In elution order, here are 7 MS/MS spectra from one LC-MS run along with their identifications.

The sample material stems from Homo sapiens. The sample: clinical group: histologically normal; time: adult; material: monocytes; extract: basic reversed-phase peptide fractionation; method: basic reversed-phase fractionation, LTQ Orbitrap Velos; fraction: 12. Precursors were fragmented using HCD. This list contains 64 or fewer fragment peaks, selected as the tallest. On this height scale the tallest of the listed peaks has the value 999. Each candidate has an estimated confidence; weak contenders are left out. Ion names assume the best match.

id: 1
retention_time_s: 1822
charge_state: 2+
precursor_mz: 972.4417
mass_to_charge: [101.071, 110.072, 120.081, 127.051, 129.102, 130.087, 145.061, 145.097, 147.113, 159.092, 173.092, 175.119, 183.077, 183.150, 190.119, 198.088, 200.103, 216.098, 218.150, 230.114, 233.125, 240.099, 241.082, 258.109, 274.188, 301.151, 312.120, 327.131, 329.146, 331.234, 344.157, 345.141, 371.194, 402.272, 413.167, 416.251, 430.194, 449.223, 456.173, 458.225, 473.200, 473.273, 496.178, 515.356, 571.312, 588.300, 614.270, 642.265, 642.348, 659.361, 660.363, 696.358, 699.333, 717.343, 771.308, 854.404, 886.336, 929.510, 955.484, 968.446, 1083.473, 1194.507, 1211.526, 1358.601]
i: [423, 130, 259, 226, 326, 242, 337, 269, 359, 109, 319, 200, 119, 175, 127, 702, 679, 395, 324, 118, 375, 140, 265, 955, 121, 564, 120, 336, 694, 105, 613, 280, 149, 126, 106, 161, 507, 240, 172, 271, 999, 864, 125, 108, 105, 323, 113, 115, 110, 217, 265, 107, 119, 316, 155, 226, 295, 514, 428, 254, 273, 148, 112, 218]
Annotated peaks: [(147.11, "y1 +K"), (218.15, "y2 +A"), (416.25, "y4 +PT"), (473.27, "y5 +G"), (588.30, "y6 +D"), (717.34, "y7 +E"), (854.40, "y8 +H"), (968.45, "y9 +N"), (1083.47, "y10 +D"), (1211.53, "y11 +Q"), (1358.60, "y12 +F"), (145.06, "b1 +(carb)-T"), (216.10, "b2 +A"), (344.16, "b3 +Q"), (473.20, "b4 +E"), (614.27, "b10++"), (129.10, "y1-H2O"), (130.09, "y1-NH3"), (699.33, "y7-H2O"), (1194.51, "y11-NH3"), (198.09, "b2-H2O"), (327.13, "b3-NH3"), (456.17, "b4-NH3"), (145.10, "TA-CO internal"), (173.09, "TA internal"), (200.10, "AQ internal"), (230.11, "QE-CO internal"), (240.10, "QE-H2O internal"), (258.11, "QE internal"), (329.15, "AQE internal"), (371.19, "QEI internal"), (496.18, "DNHE internal"), (101.07, "imm. Q"), (110.07, "imm. H"), (120.08, "imm. F")]
Best candidate: (carb)-TAQEIFQDNHEDGPTAK
Estimated probability: 99%
Not ruled out: none
Modifications: carbamylation on the N-terminus | Chemical formula: C81H122N24O32 | Precursor mass error: +1.6 ppm | Neutral mass: 1942.869 Da

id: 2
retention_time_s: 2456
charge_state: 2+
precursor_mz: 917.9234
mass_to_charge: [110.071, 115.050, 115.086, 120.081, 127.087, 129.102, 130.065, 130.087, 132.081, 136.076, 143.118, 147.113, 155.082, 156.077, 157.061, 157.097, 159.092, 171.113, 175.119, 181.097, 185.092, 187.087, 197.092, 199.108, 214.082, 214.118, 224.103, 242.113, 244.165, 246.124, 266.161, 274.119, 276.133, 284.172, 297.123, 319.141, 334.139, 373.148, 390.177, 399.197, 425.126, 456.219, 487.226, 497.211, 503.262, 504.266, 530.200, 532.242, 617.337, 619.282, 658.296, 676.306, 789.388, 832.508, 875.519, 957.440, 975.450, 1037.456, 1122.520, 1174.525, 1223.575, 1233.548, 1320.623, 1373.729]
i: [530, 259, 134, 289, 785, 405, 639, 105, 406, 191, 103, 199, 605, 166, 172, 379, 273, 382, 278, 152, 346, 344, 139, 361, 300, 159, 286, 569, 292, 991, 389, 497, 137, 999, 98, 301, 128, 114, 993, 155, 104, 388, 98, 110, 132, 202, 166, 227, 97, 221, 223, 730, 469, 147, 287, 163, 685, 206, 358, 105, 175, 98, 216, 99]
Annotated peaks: [(147.11, "y1 +K"), (284.17, "y2 +H"), (399.20, "y3 +D"), (456.22, "y4 +G"), (619.28, "y5 +Y"), (676.31, "y6 +G"), (789.39, "y7 +L"), (975.45, "y9 +GE"), (1122.52, "y10 +F"), (1223.58, "y11 +T"), (1320.62, "y12 +P"), (274.12, "b2 +SW"), (129.10, "y1-H2O"), (130.09, "y1-NH3"), (266.16, "y2-H2O"), (658.30, "y6-H2O"), (957.44, "y9-H2O"), (497.21, "b5-H2O"), (246.12, "a2"), (127.09, "GP-CO internal"), (143.12, "LG-CO internal"), (155.08, "GP internal"), (157.10, "PS-CO internal"), (171.11, "LG internal"), (181.10, "PT-H2O internal"), (185.09, "PS internal"), (199.11, "PT internal"), (224.10, "GPS-H2O internal"), (242.11, "GPS internal"), (334.14, "FGE internal"), (532.24, "PTFGE internal"), (110.07, "imm. H"), (120.08, "imm. F"), (136.08, "imm. Y"), (159.09, "imm. W")]
Best candidate: SWGPSPTFGELGYGDHK
Estimated probability: 99%
Not ruled out: none
Modifications: none | Chemical formula: C84H115N21O26 | Precursor mass error: +0.0 ppm | Neutral mass: 1833.832 Da

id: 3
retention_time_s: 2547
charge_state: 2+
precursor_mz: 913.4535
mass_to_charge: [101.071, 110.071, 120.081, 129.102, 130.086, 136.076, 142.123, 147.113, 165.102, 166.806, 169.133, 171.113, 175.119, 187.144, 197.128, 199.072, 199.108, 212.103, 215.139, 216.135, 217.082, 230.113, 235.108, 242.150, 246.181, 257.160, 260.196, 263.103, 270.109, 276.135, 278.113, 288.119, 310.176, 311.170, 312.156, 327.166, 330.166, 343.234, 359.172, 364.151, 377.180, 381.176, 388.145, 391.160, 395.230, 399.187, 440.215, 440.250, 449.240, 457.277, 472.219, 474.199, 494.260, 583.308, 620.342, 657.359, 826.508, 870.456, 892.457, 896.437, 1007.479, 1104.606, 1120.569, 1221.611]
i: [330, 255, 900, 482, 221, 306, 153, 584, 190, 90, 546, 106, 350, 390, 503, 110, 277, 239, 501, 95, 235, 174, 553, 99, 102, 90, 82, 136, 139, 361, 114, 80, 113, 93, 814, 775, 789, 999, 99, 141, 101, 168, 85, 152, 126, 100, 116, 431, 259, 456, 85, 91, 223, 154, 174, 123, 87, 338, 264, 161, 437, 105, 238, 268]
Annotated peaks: [(147.11, "y1 +K"), (246.18, "y2 +V"), (343.23, "y3 +P"), (457.28, "y4 +N"), (620.34, "y5 +Y"), (892.46, "y8 +GSQ"), (1007.48, "y9 +D"), (1120.57, "y10 +L"), (1221.61, "y11 +T"), (215.14, "b2 +LT"), (330.17, "b3 +D"), (129.10, "y1-H2O"), (130.09, "y1-NH3"), (440.25, "y4-NH3"), (197.13, "b2-H2O"), (312.16, "b3-H2O"), (187.14, "a2"), (199.07, "TD-H2O internal"), (212.10, "NP internal"), (217.08, "TD internal"), (230.11, "QT internal"), (235.11, "DF-CO internal"), (263.10, "DF internal"), (276.14, "FQ internal"), (278.11, "YN internal"), (311.17, "NPV internal"), (359.17, "FQT-H2O internal"), (364.15, "TDF internal"), (377.18, "FQT internal"), (388.15, "DGSQ internal"), (391.16, "DFQ internal"), (101.07, "imm. Q"), (120.08, "imm. F"), (136.08, "imm. Y")]
Best candidate: LTDFQTLDGSQYNPVK
Estimated probability: 99%
Not ruled out: none
Modifications: none | Chemical formula: C81H124N20O28 | Precursor mass error: +1.7 ppm | Neutral mass: 1824.892 Da

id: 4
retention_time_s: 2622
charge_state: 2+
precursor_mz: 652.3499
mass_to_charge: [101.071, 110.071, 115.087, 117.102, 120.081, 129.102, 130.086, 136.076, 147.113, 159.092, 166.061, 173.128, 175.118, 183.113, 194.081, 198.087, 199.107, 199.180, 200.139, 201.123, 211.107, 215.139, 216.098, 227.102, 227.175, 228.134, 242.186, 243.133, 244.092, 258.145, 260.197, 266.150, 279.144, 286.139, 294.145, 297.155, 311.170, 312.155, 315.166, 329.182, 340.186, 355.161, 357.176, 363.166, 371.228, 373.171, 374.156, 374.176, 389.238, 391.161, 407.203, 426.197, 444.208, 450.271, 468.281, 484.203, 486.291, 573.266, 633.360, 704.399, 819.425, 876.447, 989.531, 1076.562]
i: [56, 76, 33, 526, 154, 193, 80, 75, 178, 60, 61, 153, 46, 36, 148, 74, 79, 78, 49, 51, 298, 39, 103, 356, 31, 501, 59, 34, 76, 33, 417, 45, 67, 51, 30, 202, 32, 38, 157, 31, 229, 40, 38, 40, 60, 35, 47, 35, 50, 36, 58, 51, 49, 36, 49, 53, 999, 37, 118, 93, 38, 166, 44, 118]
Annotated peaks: [(147.11, "y1 +K"), (260.20, "y2 +L"), (389.24, "y3 +E"), (486.29, "y4 +P"), (633.36, "y5 +F"), (704.40, "y6 +A"), (819.43, "y7 +D"), (876.45, "y8 +G"), (989.53, "y9 +L"), (1076.56, "y10 +S"), (228.13, "b2 +VQ"), (315.17, "b3 +S"), (129.10, "y1-H2O"), (130.09, "y1-NH3"), (242.19, "y2-H2O"), (371.23, "y3-H2O"), (468.28, "y4-H2O"), (211.11, "b2-NH3"), (297.16, "b3-H2O"), (200.14, "a2"), (173.13, "SL-CO internal"), (183.11, "SL-H2O internal"), (198.09, "QS-H2O internal"), (199.11, "PE-CO internal"), (201.12, "SL internal"), (215.14, "EL-CO internal"), (216.10, "QS internal"), (227.10, "PE internal"), (243.13, "EL internal"), (244.09, "GDA internal"), (258.15, "SLG internal"), (286.14, "LGD internal"), (311.17, "QSL-H2O internal"), (329.18, "QSL internal"), (340.19, "PEL internal"), (357.18, "LGDA internal"), (373.17, "SLGD internal"), (391.16, "GDAF internal"), (101.07, "imm. Q"), (120.08, "imm. F")]
Best candidate: VQSLGDAFPELK
Estimated probability: 99%
Not ruled out: none
Modifications: none | Chemical formula: C59H94N14O19 | Precursor mass error: +2.5 ppm | Neutral mass: 1302.685 Da

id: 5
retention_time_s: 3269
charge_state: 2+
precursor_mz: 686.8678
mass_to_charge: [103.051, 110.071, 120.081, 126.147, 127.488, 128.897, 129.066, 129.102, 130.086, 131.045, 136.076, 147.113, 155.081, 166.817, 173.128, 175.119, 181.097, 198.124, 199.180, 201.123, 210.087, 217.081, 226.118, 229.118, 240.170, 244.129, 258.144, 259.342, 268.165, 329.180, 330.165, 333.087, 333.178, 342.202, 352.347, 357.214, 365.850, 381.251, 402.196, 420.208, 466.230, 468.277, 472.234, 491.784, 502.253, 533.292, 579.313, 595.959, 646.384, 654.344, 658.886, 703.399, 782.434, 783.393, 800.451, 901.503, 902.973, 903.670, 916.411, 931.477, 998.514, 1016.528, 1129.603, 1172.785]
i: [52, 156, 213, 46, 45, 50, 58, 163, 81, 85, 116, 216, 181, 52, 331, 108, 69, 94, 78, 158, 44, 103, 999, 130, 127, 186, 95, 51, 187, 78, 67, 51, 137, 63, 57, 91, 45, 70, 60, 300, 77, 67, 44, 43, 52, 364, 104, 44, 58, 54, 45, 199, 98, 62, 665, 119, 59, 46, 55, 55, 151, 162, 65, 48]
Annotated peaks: [(147.11, "y1 +K"), (333.18, "y3 +GE"), (420.21, "y4 +S"), (533.29, "y5 +L"), (646.38, "y6 +I"), (703.40, "y7 +G"), (800.45, "y8 +P"), (901.50, "y9 +T"), (1016.53, "y10 +D"), (1129.60, "y11 +I"), (131.05, "b1 +(carb)-S"), (244.13, "b2 +I"), (357.21, "b3 +I"), (129.10, "y1-H2O"), (130.09, "y1-NH3"), (258.14, "y2-H2O"), (402.20, "y4-H2O"), (782.43, "y8-H2O"), (998.51, "y10-H2O"), (226.12, "b2-H2O"), (103.05, "a1"), (155.08, "PG internal"), (173.13, "LS-CO internal"), (201.12, "LS internal"), (217.08, "DT internal"), (229.12, "ID internal"), (268.17, "PGI internal"), (330.17, "IDT internal"), (342.20, "IID internal"), (381.25, "PGIL internal")]
Best candidate: (carb)-SIIDTPGILSGEK
Estimated probability: 99%
Not ruled out: none
Modifications: carbamylation on the N-terminus | Chemical formula: C59H101N15O22 | Precursor mass error: -2.6 ppm | Neutral mass: 1371.721 Da

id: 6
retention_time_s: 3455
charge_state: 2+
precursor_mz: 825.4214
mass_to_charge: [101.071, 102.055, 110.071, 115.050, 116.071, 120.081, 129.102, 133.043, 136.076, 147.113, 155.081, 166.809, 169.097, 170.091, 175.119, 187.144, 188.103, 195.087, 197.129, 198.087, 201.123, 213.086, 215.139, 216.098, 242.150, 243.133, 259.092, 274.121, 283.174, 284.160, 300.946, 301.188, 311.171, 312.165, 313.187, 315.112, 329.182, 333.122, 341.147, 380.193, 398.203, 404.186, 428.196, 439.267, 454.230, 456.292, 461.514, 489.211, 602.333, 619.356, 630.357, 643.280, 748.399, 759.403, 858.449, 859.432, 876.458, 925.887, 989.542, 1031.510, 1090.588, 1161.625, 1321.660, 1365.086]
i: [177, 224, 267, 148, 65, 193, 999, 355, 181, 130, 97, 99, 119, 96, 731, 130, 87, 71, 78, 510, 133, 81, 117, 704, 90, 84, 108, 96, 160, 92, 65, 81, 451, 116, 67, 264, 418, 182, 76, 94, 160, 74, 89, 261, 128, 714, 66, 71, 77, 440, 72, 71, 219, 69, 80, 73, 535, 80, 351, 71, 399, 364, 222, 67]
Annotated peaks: [(175.12, "y1 +R"), (456.29, "y4 +PAI"), (619.36, "y5 +Y"), (748.40, "y6 +E"), (876.46, "y7 +Q"), (989.54, "y8 +L"), (1090.59, "y9 +T"), (1161.63, "y10 +A"), (1321.66, "y11 +C(cam)"), (115.05, "b1 +(carb)-A"), (216.10, "b2 +T"), (329.18, "b3 +L"), (489.21, "b4 +C(cam)"), (439.27, "y4-NH3"), (602.33, "y5-NH3"), (858.45, "y7-H2O"), (859.43, "y7-NH3"), (198.09, "b2-H2O"), (311.17, "b3-H2O"), (188.10, "a2"), (301.19, "a3"), (169.10, "PA internal"), (187.14, "TL-CO internal"), (197.13, "TL-H2O internal"), (215.14, "TL internal"), (242.15, "LQ internal"), (274.12, "LC(cam) internal"), (315.11, "C(cam)AT-H2O internal"), (333.12, "C(cam)AT internal"), (101.07, "imm. Q"), (102.06, "imm. E"), (133.04, "imm. C(cam)"), (136.08, "imm. Y")]
Best candidate: (carb)-ATLC(cam)ATLQEYPAIR
Estimated probability: 99%
Not ruled out: none
Modifications: carbamylation on the N-terminus and carbamidomethylation on C4 | Chemical formula: C71H116N20O23S | Precursor mass error: +2.4 ppm | Neutral mass: 1648.828 Da

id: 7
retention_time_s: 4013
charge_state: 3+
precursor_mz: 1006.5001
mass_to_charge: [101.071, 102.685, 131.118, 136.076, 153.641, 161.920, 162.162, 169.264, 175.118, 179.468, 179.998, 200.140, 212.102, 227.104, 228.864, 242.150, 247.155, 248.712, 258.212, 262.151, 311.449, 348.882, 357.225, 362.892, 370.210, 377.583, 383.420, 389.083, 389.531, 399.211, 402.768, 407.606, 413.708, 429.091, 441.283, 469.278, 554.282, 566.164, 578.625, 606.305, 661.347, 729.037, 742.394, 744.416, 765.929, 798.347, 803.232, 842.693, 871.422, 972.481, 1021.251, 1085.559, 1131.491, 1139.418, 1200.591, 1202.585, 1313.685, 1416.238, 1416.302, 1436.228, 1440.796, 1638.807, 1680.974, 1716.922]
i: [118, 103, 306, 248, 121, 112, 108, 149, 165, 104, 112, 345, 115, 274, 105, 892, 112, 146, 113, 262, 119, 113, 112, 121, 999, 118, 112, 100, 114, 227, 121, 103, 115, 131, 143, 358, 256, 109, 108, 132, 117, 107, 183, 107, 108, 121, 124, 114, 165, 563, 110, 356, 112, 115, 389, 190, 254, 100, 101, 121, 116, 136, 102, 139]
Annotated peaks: [(175.12, "y1 +R"), (262.15, "y2 +S"), (399.21, "y3 +H"), (742.39, "y6 +ETL"), (871.42, "y7 +E"), (972.48, "y8 +T"), (1085.56, "y9 +I"), (1200.59, "y10 +D"), (1313.69, "y11 +L"), (242.15, "b2 +IQ"), (370.21, "b3 +Q"), (469.28, "b4 +V"), (441.28, "a4"), (212.10, "NP internal"), (227.10, "PE internal"), (554.28, "PEVLD internal"), (101.07, "imm. Q"), (136.08, "imm. Y")]
Best candidate: IQQVFDNGSIYNPEVLDITEETLHSR
Estimated probability: 99%
Not ruled out: none
Modifications: none | Chemical formula: C132H205N35O46 | Precursor mass error: +0.2 ppm | Neutral mass: 3016.478 Da